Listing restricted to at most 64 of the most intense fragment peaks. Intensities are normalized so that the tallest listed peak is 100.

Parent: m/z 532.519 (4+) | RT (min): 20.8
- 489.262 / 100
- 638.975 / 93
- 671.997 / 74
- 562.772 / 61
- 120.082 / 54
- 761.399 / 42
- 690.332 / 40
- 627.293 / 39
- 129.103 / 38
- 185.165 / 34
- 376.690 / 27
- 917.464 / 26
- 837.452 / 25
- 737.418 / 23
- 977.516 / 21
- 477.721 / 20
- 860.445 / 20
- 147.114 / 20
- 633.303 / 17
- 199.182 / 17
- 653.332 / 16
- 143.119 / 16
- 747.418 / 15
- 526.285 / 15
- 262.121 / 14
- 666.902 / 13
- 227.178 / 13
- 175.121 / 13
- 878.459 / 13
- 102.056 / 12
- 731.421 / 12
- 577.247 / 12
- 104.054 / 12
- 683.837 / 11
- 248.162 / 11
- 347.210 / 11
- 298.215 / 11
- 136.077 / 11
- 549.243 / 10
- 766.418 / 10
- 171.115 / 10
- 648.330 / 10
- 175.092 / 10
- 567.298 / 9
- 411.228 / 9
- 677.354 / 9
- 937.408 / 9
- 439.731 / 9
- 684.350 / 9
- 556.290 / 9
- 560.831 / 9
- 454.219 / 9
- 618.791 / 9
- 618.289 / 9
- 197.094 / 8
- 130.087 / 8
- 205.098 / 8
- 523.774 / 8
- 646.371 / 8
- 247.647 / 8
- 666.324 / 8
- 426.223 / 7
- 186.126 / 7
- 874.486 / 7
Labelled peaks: immonium E (102.056), immonium Y (136.077), y1 (175.121), a2 (185.165), y3^2 (247.647), y5^2 (376.690), y7^2 (477.721), internal NRYD (549.243), y9^2 (562.772), y10-H2O^2 (618.289), y10-H2O^2 iso1 (618.791), y10^2 (627.293), y15^3 (638.975), b5 (646.371), y16^3 (671.997), y11^2 (683.837), b6 (761.399), b7 (874.486), y7-NH3 (937.408)
Potential peptides:
  IVNRYDIEGISDEEYRR (0.99)
Modifications: none | Elemental formula: C91H143N27O32 | Calculated mass: 2126.0392 Da | Matched intensity: 40% | Bond coverage: 10 of 16 | Residues the ladder does not order: N3-Y5, G9-I10, S11-D12, Y15-R16
Probable second peptide in the scan: LLAIGGGTYAK (2+, m/z 532.31): y1 (147.114), b2 (227.178), b3 (298.215), y7 (653.332), y8 (766.418), y9 (837.452)

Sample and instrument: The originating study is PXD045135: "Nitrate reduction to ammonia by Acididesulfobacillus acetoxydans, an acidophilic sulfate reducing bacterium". Species of origin: Acididesulfobacillus acetoxydans. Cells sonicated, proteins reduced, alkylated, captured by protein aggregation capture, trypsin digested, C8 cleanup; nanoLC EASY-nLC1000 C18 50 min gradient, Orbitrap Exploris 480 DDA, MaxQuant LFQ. The sample was digested using trypsin. Recorded with HCD fragmentation (instrument: Orbitrap Exploris 480).